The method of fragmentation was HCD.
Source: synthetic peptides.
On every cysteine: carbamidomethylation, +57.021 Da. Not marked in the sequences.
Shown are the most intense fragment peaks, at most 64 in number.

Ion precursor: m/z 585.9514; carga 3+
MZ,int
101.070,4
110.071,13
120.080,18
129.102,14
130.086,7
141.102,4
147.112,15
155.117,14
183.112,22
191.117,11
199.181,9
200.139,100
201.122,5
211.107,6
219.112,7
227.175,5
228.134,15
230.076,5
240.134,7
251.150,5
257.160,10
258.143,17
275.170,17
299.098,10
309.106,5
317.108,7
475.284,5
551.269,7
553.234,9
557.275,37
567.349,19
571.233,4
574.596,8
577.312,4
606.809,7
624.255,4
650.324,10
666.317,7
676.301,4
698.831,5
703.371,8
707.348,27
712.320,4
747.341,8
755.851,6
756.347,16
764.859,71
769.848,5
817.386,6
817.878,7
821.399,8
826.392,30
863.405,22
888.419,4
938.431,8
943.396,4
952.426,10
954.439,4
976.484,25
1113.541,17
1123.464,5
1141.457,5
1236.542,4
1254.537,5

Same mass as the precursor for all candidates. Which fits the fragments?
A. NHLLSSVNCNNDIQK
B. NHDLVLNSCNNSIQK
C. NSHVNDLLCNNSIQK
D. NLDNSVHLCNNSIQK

Best fit: D

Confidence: 99%
Annotated peaks:
| m/z | ion |
|---|---|
| 101.070 | imm Q |
| 110.071 | imm H |
| 129.102 | y1-H2O |
| 130.086 | y1-NH3 |
| 147.112 | y1 |
| 183.112 | int(SI-H2O) |
| 200.139 | a2 |
| 201.122 | int(SI) |
| 211.107 | b2-NH3 |
| 228.134 | b2 |
| 230.076 | int(DN) |
| 251.150 | int(HL) |
| 257.160 | y2-H2O |
| 258.143 | y2-NH3 |
| 275.170 | y2 |
| 299.098 | int(DNS-H2O) |
| 317.108 | int(DNS) |
| 475.284 | y4 |
| 557.275 | y9++ |
| 606.809 | y10++ |
| 650.324 | y11++ |
| 698.831 | y12-NH3++ |
| 703.371 | y6 |
| 707.348 | y12++ |
| 755.851 | y13-H2O++ |
| 756.347 | y13-NH3++ |
| 764.859 | y13++ |
| 821.399 | y14++ |
| 863.405 | y7 |
| 976.484 | y8 |
| 1113.541 | y9 |